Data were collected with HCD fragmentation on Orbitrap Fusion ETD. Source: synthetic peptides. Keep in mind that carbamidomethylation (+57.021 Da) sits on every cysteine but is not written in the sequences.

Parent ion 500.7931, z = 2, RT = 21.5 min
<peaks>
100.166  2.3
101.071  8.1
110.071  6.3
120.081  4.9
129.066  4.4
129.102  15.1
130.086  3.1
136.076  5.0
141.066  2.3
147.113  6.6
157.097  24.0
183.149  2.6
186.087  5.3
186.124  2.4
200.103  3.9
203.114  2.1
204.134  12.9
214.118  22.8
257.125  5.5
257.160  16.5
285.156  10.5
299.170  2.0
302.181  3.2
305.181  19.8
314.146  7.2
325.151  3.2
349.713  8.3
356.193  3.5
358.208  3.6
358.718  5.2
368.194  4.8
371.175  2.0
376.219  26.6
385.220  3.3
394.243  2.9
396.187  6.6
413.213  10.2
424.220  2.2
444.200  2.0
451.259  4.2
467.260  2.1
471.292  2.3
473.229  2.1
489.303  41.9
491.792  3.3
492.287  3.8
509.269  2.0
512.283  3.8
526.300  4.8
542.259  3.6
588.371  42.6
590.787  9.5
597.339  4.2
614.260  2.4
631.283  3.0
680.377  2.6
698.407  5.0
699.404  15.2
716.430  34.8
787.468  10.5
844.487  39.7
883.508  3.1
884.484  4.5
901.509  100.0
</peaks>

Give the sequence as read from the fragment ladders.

Given a precursor m/z of 500.7931 and a charge of 2+, the neutral mass equals 999.572 Da.

y-ion series, C-terminus onward, starting at 19.018 (water plus a proton):
y1 147.113: +128.095 = K
y2 204.134: +57.021 = G
y3 305.181: +101.047 = T
y4 376.219: +71.038 = A
y5 489.303: +113.084 = L/I
y6 588.371: +99.068 = V
y7 716.430: +128.059 = Q
y8 787.468: +71.038 = A
y9 844.487: +57.019 = G
y10 901.509: +57.022 = G
From the last y ion up to MH+: 99.07 = V

b ions read from the N-terminal end; the starting point is a proton (1.007):
b? 157.097: +156.090 = a gap that could be R, or G + V
b? 214.118: +57.021 = G
b? 285.156: +71.038 = A
b? 413.213: +128.057 = Q
b? 512.283: +99.070 = V

Record: peptide VGGAQVLATGK, matched; mass 999.571 Da, calculated. The mass differences alone cannot distinguish L from I.

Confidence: 0.99
Marked peaks: 101.071 Q immonium, 129.066 int GA, 129.102 a2, 130.086 y1-NH3, 147.113 y1, 157.097 b2, 186.087 int GGA, 186.124 a3, 200.103 int AQ, 204.134 y2, 214.118 b3, 257.125 int GAQ, 257.160 a4, 285.156 b4, 299.170 int AQV, 305.181 y3, 314.146 int GGAQ, 349.713 y7-H2O++, 356.193 int GAQV, 358.208 y4-H2O, 358.718 y7++, 376.219 y4, 385.220 a5, 396.187 b5-NH3, 413.213 b5, 451.259 y10++, 471.292 y5-H2O, 489.303 y5, 491.792 precursor-H2O++, 492.287 precursor-H2O++ M+1, 512.283 b6, 588.371 y6, 699.404 y7-NH3, 716.430 y7, 787.468 y8, 844.487 y9, 884.484 y10-NH3, 901.509 y10